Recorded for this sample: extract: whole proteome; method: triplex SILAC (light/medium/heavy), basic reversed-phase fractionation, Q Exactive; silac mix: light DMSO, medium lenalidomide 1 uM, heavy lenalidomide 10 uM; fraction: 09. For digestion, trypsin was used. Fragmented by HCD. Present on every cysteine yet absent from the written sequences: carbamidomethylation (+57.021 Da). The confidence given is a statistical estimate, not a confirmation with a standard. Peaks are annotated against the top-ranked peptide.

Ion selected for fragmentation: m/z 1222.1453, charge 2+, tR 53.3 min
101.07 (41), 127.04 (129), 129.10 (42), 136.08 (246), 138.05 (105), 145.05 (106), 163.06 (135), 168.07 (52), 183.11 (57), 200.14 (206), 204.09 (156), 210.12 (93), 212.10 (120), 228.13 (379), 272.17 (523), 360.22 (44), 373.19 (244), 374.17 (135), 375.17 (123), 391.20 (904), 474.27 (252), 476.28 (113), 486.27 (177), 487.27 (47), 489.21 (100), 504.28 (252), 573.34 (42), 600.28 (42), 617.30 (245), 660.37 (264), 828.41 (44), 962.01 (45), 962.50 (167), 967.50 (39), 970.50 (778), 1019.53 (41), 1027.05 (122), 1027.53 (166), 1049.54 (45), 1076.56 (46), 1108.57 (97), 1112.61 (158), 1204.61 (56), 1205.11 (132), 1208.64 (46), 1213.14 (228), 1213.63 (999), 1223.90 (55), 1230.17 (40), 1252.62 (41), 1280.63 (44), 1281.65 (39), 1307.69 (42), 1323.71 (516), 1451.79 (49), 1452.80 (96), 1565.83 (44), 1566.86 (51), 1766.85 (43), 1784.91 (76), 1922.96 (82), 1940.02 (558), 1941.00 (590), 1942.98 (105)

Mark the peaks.
1213.63  precursor-NH3^2
391.20  b3
970.50  y17^2
1940.02  y17
1323.71  y12
228.13  b2
660.37  y6
474.27  y4
504.28  b4
136.08  Imm-Y
617.30  PNYNK internal
373.19  b3-H2O
1213.14  precursor-H2O^2
200.14  a2
486.27  b4-H2O
1112.61  y10
374.17  b3-NH3
375.17  PNY internal
1027.05  y18^2
212.10  PN internal
476.28  a4
489.21  PNYN internal
1108.57  y19^2
210.12  b2-H2O
1922.96  y17-NH3
1451.79  y13
1208.64  y11-H2O
962.01  y17-NH3^2
1565.83  y14
360.22  y3
573.34  y5
129.10  y1-H2O
101.07  a1

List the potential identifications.
QVYIPNYNKPNPNQISVNNVK
Probability correct: 99%